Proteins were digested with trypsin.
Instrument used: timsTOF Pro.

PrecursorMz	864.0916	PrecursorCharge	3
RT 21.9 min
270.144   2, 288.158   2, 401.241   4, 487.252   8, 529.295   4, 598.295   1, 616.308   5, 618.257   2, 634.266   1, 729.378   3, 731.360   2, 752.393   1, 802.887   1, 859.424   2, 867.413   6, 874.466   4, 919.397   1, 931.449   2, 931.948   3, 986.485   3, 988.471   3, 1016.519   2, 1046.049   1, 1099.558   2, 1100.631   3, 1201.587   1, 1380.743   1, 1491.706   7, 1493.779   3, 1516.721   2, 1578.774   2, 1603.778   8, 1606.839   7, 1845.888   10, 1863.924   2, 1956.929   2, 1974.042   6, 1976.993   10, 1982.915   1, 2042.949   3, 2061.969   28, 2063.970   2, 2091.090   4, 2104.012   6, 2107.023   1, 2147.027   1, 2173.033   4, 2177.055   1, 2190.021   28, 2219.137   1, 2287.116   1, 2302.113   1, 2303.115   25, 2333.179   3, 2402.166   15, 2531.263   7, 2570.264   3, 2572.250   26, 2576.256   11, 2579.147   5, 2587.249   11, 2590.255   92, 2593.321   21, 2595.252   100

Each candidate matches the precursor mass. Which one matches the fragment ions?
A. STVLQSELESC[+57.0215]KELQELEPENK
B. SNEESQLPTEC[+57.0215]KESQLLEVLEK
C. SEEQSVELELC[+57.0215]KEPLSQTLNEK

Best fit: A

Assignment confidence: very high, 99%
Peak assignments: 487.252 [y4]; 729.378 [y6 +LE]; 986.485 [y8 +QE]; 1099.558 [y9 +L]; 1516.721 [y12 +C[+57.0215]KE]; 1603.778 [y13 +S]; 1845.888 [y15 +LE]; 2061.969 [y17 +SE]; 2190.021 [y18 +Q]; 2303.115 [y19 +L]; 2402.166 [y20 +V]; 1201.587 [y20++]; 288.158 [b3 +STV]; 401.241 [b4 +L]; 529.295 [b5 +Q]; 1491.706 [b13]; 802.887 [b14++ +L]; 931.449 [b16++ +QE]; 2104.012 [b18 +LE]; 598.295 [y5-H2O]; 2173.033 [y18-NH3]; 270.144 [b3-H2O]; 1956.929 [b17-H2O]; 2590.255 [precursor]; 931.948 [b16++ isotope]